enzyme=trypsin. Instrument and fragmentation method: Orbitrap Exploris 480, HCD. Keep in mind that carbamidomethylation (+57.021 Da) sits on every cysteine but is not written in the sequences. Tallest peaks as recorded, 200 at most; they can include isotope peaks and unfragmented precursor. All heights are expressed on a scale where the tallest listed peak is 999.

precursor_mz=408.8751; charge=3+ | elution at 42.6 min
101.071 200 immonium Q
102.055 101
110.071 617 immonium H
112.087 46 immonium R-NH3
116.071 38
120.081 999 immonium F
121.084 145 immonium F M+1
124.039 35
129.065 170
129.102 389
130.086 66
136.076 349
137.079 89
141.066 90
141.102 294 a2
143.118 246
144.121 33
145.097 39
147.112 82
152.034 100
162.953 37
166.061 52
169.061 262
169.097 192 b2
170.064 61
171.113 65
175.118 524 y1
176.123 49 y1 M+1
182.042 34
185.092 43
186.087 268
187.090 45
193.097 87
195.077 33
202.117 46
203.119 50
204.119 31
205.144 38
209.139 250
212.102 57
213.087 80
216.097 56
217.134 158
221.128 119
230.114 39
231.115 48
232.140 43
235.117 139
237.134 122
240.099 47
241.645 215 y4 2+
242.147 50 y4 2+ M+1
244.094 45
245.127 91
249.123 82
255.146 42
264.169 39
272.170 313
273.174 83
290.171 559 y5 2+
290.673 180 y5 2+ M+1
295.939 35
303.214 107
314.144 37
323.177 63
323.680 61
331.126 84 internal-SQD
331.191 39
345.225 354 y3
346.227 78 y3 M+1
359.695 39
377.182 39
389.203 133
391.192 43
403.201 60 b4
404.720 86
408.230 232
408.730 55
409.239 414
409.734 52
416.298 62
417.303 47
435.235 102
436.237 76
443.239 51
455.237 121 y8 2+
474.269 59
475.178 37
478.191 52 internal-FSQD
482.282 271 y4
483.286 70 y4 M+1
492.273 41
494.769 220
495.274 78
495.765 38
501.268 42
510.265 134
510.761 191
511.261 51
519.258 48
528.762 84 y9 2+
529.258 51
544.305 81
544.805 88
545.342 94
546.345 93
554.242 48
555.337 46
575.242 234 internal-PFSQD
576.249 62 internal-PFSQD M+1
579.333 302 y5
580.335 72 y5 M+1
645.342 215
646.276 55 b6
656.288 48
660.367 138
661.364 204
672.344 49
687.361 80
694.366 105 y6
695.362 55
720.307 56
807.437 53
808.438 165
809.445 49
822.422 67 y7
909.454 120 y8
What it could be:
1. APFSQDPHAVR, 99%
Monoisotopic mass: 1223.6047 Da; Intensity explained: 41%; Backbone bonds with an ion: 8 of 10; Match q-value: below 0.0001
Probable co-eluting peptide: GQQTFDEIKR [z=3] - b2 186.087, y2 303.214, b3 314.144, y3 416.298, y4 545.342, y5 660.367, y6 807.437